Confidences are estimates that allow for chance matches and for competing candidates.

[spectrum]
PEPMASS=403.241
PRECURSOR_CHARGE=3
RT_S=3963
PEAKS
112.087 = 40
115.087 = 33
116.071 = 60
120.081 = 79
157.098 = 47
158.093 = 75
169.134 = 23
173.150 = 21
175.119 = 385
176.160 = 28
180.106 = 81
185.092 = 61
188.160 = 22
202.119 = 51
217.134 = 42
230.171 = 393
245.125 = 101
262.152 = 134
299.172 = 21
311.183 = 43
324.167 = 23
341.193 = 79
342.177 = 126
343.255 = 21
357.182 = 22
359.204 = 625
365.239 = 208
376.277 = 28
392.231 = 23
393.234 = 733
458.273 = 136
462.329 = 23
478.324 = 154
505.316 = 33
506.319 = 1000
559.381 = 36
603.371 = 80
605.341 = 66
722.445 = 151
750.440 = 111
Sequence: [TMT6plex]-YLPFVPSR (0.99)
Modified residues: a TMT 6/10/11-plex tag on the N-terminus
Formula: C56[13C]4H91N12[15N]O13
Monoisotopic mass: 1206.6964 Da
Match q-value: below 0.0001
From protein: Fibromodulin (Fmod, P50608)
Protein positions: 99-106
Protein's organism: Mus musculus
Order not fixed by the main ion series: none
Annotation: y1 = 175.119, y2 = 262.152, y3 = 359.204, y3^2 = 180.106, y4 = 458.273, y5 = 605.341, b1 = 393.234, b2 = 506.319, b3 = 603.371, b4 = 750.440, y1-17 = 158.093, y2-17 = 245.125, y3-18 = 341.193, y3-17 = 342.177, a1 = 365.239, a2 = 478.324, a4 = 722.445, PS-28 internal = 157.098, PS internal = 185.092, immonium R-17 = 112.087, immonium F = 120.081, intact tag = 230.171

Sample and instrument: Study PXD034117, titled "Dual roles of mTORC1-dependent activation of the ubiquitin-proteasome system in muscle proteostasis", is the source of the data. The analysed material came from Mus musculus. Sample details: material: skeletal muscle. The sample was digested using trypsin. Measurements were performed with Q Exactive HF as the instrument.